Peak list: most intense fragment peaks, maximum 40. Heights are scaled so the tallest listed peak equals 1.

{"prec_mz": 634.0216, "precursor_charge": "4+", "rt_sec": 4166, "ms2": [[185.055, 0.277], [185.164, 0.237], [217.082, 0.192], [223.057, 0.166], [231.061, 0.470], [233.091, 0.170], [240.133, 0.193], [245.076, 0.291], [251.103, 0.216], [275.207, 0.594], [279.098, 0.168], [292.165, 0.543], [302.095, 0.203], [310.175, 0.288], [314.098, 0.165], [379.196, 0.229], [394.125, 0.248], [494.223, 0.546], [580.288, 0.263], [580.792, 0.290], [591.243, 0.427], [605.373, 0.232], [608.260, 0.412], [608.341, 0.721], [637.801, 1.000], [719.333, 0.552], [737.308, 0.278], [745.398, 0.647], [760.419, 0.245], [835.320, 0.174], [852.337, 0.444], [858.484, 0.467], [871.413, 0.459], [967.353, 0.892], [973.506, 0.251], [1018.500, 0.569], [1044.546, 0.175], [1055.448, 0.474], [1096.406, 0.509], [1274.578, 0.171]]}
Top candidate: KYSDNEDDEYDDADLHGFEKK (prob. 0.99)
PTMs: none; Formula: C108H153N27O44; Share of listed intensity explained: 75%; Backbone bonds with an ion: 16 of 20; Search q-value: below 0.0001; Neutral mass: 2532.057 Da; Order taken from the database: K1-Y2, G17-E19
Fragment ions: 275.21 is y_2, 608.34 is y_5, 745.40 is y_6, 858.48 is y_7, 973.51 is y_8, 1044.55 is y_9, 580.29 is y_10²⁺, 637.80 is y_11²⁺, 719.33 is y_12²⁺, 292.17 is b_2, 379.20 is b_3, 494.22 is b_4, 608.26 is b_5, 737.31 is b_6, 852.34 is b_7, 967.35 is b_8, 1096.41 is b_9, 591.24 is b_5-NH3, 217.08 is internal ED-CO, 231.06 is internal DD, 233.09 is internal YS-H2O, 245.08 is internal ED, 251.10 is internal YS, 279.10 is internal YD, 302.10 is internal DDA, 394.13 is internal YDD, 580.79 is y_10²⁺ isotope

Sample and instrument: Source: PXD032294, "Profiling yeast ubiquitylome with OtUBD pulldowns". The sample was sourced from Saccharomyces cerevisiae. Recorded for this sample: material: whole cell lysate, affinity pulldown eluate; medium: YPD; time: mid-exponential phase. The sample was digested using trypsin. Data acquired on Q Exactive.